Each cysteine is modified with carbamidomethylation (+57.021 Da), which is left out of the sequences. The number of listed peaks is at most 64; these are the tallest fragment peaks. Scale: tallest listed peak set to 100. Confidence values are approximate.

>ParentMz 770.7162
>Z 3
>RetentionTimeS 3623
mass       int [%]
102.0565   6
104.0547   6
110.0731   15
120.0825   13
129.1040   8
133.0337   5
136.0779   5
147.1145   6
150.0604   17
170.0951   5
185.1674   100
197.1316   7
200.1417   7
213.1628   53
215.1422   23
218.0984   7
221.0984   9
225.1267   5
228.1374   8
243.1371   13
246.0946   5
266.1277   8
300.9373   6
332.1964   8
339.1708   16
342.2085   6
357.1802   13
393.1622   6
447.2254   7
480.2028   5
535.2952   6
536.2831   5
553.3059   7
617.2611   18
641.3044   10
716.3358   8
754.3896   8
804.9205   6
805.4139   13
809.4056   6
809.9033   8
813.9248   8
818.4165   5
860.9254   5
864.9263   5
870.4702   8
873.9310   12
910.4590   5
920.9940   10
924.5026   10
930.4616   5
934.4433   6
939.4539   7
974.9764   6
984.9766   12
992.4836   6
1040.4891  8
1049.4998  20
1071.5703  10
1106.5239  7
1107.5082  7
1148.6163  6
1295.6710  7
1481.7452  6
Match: VLETFDQEKIDYIVHQMAM
Reliability: very strong
Mods: none
Monoisotopic mass: 2309.1072 Da
Error: +8.5 ppm
Species: Carnobacterium maltaromaticum
Specificity: one end was not made by the enzyme
Peaks accounted for: 185.1674 -> a2, 213.1628 -> b2, 215.1422 -> LE-CO internal, 1049.4998 -> y17^2+, 617.2611 -> y5, 150.0604 -> y1, 110.0731 -> imm(H), 120.0825 -> imm(F), 243.1371 -> LE internal, 984.9766 -> y16^2+, 221.0984 -> y2, 266.1277 -> HQ internal, 1040.4891 -> y17-H2O^2+, 716.3358 -> y6, 1107.5082 -> y9, 342.2085 -> b3, 934.4433 -> y15^2+, 992.4836 -> y8, 102.0565 -> imm(E), 104.0547 -> imm(M), 1481.7452 -> b12, 480.2028 -> y4, 136.0779 -> imm(Y), 225.1267 -> LE-H2O internal, 860.9254 -> y14^2+

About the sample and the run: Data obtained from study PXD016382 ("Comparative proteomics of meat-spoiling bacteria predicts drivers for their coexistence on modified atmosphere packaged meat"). Experimental condition: material: bacterial cells; medium: meat simulation medium; time: exponential growth phase. The enzyme used for digestion was trypsin. Run on Q Exactive HF-X, fragmented with HCD.